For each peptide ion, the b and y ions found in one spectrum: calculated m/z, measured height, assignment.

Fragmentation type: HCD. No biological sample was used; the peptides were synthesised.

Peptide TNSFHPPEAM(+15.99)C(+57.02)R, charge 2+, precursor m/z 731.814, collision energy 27
175.119;0.022 (y1)
216.098;0.025 (b2)
303.130;0.053 (b3)
438.689;0.076 (y7²⁺)
507.218;0.162 (y8²⁺)
553.222;0.020 (y4)
580.752;0.023 (y9²⁺)
587.257;0.508 (b5)
624.268;0.078 (y10²⁺)
681.290;0.022 (y11²⁺)
779.317;0.086 (y6)
876.370;1.000 (y7)
1013.429;0.093 (y8)
1288.509;0.017 (b11)

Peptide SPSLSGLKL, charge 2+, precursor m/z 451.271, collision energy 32
132.102;0.161 (y1)
185.092;0.761 (b2)
260.197;0.667 (y2)
272.124;0.243 (b3)
373.281;0.062 (y3)
385.208;0.089 (b4)
385.724;0.021 (b8²⁺)
407.755;0.694 (y8²⁺)
430.302;0.121 (y4)
472.240;0.026 (b5)
517.334;0.701 (y5)
529.262;0.067 (b6)
630.419;0.329 (y6)
642.346;0.045 (b7)
717.451;1.000 (y7)
770.441;0.017 (b8)
814.503;0.106 (y8)

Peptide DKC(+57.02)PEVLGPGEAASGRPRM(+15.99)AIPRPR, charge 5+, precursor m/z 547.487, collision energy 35
175.119;0.479 (y1)
244.129;0.263 (b2)
251.110;0.021 (b4²⁺)
272.172;0.059 (y2)
315.631;0.112 (b5²⁺)
365.165;0.033 (b6²⁺)
404.160;0.455 (b3)
450.218;0.017 (b8²⁺)
501.213;0.018 (b4)
517.960;0.182 (y14³⁺)
525.326;0.020 (y4)
555.322;0.056 (y9²⁺)
560.974;0.103 (y15³⁺)
579.981;0.399 (y16³⁺)
612.332;0.546 (y17³⁺)
630.255;0.256 (b5)
631.339;1.000 (y18³⁺)
633.372;0.032 (y10²⁺)
669.034;0.413 (y19³⁺)
702.057;0.141 (y20³⁺)
729.324;0.267 (b6)
745.071;0.082 (y21³⁺)

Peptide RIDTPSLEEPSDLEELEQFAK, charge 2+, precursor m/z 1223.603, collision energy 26
147.113;0.082 (y1)
218.150;0.258 (y2)
365.218;0.388 (y3)
385.219;0.941 (b3)
486.267;0.289 (b4)
493.277;0.248 (y4)
622.320;0.239 (y5)
735.404;0.213 (y6)
783.436;0.103 (b7)
856.405;0.194 (b15²⁺)
912.479;0.430 (b8)
912.947;0.160 (b16²⁺)
977.468;0.251 (b17²⁺)
1041.521;1.000 (b9)
1106.573;0.414 (y9)
1115.031;0.313 (b19²⁺)
1150.550;0.199 (b20²⁺)
1340.633;0.341 (b12)
1405.685;0.352 (y12)
1453.717;0.095 (b13)
1534.727;0.139 (y13)
1582.760;0.133 (b14)
1711.802;0.175 (b15)
1824.886;0.117 (b16)
1953.929;0.250 (b17)
1960.939;0.115 (y17)

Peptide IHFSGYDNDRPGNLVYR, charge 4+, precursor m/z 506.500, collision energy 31
175.119;0.230 (y1)
219.129;0.029 (y3²⁺)
251.150;0.644 (b2)
275.671;0.028 (y4²⁺)
338.182;1.000 (y2)
353.171;0.008 (b6²⁺)
398.219;0.269 (b3)
409.730;0.033 (y7²⁺)
410.685;0.027 (b7²⁺)
437.251;0.682 (y3)
485.251;0.072 (b4)
487.780;0.285 (y8²⁺)
542.272;0.378 (b5)
545.294;0.377 (y9²⁺)
550.335;0.107 (y4)
602.315;0.790 (y10²⁺)
659.829;0.714 (y11²⁺)
664.378;0.020 (y5)
680.307;0.048 (b12²⁺)
705.336;0.169 (b6)
721.399;0.019 (y6)
737.329;0.270 (b13²⁺)
741.360;0.018 (y12²⁺)
769.871;0.023 (y13²⁺)
793.871;0.042 (b14²⁺)
813.387;0.021 (y14²⁺)
818.452;0.151 (y7)
820.362;0.072 (b7)
1205.533;0.015 (b10)

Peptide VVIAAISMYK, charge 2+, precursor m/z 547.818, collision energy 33
147.113;0.452 (y1)
199.144;0.727 (b2)
310.176;0.228 (y2)
312.228;0.120 (b3)
383.265;0.051 (b4)
441.217;0.114 (y3)
528.249;0.388 (y4)
641.333;0.233 (y5)
712.370;0.496 (y6)
783.407;0.884 (y7)
896.491;1.000 (y8)
995.559;0.119 (y9)

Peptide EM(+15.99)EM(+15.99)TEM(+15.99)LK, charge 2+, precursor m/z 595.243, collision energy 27
147.113;0.319 (y1)
260.197;0.298 (y2)
277.085;0.333 (b2)
392.683;0.042 (y6²⁺)
406.128;0.061 (b3)
407.232;0.343 (y3)
457.204;0.225 (y7²⁺)
530.722;0.205 (y8²⁺)
536.275;0.380 (y4)
553.163;0.016 (b4)
637.323;1.000 (y5)
654.211;0.014 (b5)
783.254;0.010 (b6)
784.358;0.460 (y6)
913.401;0.892 (y7)

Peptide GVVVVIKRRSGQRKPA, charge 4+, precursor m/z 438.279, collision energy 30
157.097;0.037 (b2)
187.108;0.008 (y2)
256.166;0.007 (b3)
315.203;0.003 (y3)
432.937;0.006 (y11³⁺)
450.262;0.002 (y8²⁺)
465.960;0.062 (y12³⁺)
498.983;0.267 (y13³⁺)
522.002;0.004 (b14³⁺)
532.006;1.000 (y14³⁺)
565.028;0.005 (y15³⁺)
592.360;0.002 (y10²⁺)
640.401;0.010 (b12²⁺)
648.902;0.003 (y11²⁺)
698.436;0.008 (y12²⁺)
743.416;0.003 (y7)

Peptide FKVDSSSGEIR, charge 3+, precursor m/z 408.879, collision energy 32
175.119;0.500 (y1)
209.126;0.020 (y3²⁺)
245.637;0.018 (b4²⁺)
276.171;0.127 (b2)
281.153;0.037 (y5²⁺)
288.203;0.740 (y2)
375.239;0.059 (b3)
417.246;0.296 (y3)
474.267;1.000 (y4)
490.266;0.068 (b4)
561.299;0.627 (y5)
577.298;0.072 (b5)
648.331;0.094 (y6)
664.330;0.036 (b6)
735.363;0.028 (y7)
850.390;0.029 (y8)